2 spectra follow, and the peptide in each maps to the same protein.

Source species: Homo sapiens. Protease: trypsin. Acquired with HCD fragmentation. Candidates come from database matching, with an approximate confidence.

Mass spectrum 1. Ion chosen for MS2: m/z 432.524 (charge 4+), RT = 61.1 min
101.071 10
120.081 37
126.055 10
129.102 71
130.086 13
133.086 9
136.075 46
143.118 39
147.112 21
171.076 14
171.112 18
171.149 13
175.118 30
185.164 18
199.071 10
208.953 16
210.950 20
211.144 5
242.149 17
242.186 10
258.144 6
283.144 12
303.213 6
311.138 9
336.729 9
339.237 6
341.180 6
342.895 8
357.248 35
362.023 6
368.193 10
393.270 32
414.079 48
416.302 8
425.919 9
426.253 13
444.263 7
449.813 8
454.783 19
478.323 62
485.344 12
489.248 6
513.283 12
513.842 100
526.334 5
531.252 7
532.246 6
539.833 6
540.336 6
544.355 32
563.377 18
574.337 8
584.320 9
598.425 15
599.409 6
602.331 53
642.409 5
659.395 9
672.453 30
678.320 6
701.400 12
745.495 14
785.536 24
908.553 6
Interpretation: KMAISAVAGILKQLKR
Est. probability: 0.99
Fragment assignments:
101.071  imm(Q)
143.118  internal-AV-CO
171.112  internal-AV
175.118  y(1)
242.149  internal-QL
242.186  internal-LK
258.144  internal-SAV
303.213  y(2)
336.729  y(5)++
342.895  y(9)+++
393.270  y(6)++
416.302  y(3)
426.253  b(4)-H2O
444.263  b(4)
449.813  y(7)++
478.323  y(8)++
513.283  b(5)-H2O
513.842  y(9)++
544.355  y(4)
563.377  y(10)++
574.337  a(6)
584.320  b(6)-H2O
602.331  b(6)
642.409  y(12)++
672.453  y(5)
701.400  b(7)
785.536  y(6)

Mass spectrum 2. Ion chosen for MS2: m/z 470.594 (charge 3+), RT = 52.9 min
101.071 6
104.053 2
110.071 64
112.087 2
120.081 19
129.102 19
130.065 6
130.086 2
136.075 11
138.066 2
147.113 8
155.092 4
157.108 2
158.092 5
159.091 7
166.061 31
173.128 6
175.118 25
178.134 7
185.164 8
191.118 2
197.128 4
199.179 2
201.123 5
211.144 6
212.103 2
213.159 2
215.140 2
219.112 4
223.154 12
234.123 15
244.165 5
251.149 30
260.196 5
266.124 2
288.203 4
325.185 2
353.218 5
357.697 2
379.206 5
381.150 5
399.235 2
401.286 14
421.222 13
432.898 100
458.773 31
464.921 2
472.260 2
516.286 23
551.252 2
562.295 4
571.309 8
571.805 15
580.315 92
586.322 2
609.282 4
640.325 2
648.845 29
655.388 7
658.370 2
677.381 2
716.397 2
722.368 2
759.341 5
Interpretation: IHQDMIRDLLR
Est. probability: 0.99
Fragment assignments:
101.071  imm(Q)
104.053  imm(M)
110.071  imm(H)
112.087  imm(R-NH3)
157.108  y(1)-H2O
158.092  y(1)-NH3
175.118  y(1)
223.154  a(2)
251.149  b(2)
266.124  internal-HQ
288.203  y(2)
379.206  b(3)
381.150  internal-HQD
401.286  y(3)
432.898  y(10)+++
458.773  y(7)++
464.921  precursor-NH3+++
516.286  y(8)++
571.309  y(9)-H2O++
571.805  y(9)-NH3++
580.315  y(9)++
640.325  y(10)-NH3++
648.845  y(10)++
655.388  y(5)-NH3

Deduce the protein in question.
Proteasome activator complex subunit 4 (PSME4, Q14997).